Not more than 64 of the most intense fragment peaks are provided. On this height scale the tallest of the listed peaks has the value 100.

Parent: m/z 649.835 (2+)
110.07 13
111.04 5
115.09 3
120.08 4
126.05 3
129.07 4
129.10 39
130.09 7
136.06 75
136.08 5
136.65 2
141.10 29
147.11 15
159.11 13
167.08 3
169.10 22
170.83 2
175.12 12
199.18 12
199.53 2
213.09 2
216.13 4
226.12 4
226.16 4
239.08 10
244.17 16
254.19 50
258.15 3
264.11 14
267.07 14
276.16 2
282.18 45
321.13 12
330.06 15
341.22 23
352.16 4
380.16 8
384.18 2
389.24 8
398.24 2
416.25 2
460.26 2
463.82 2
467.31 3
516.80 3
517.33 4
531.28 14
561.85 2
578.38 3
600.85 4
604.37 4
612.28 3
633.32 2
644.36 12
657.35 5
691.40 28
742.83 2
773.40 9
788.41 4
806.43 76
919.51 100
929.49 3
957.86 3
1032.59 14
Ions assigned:
147.11 → y1
276.16 → y2
389.24 → y3
517.33 → y4
604.37 → y5
691.40 → y6
806.43 → y7
919.51 → y8
460.26 → y8++
1032.59 → y9
516.80 → y9++
267.07 → b2
380.16 → b3
129.10 → y1-H2O
130.09 → y1-NH3
258.15 → y2-H2O
788.41 → y7-H2O
169.10 → b2-H3PO4
282.18 → b3-H3PO4
239.08 → a2
352.16 → a3
600.85 → prec-H3PO4++
216.13 → SK internal
416.25 → SSKL internal
Proposed sequence: S(ph)VIIDSSKLEK - firm
Elemental formula: C53H96N13O22P
Calculated monoisotopic mass: 1297.6530 Da
Matched intensity: 52%
Backbone bonds with an ion: 9 of 10
Measured neutral mass: 1297.655 Da
Order not fixed by the main ion series: S1-V2

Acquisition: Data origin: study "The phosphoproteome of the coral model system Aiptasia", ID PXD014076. The sample under study is from Exaiptasia diaphana. Enzymatic digestion was performed using trypsin. The software merged each recognised isotope cluster into one peak at charge 1.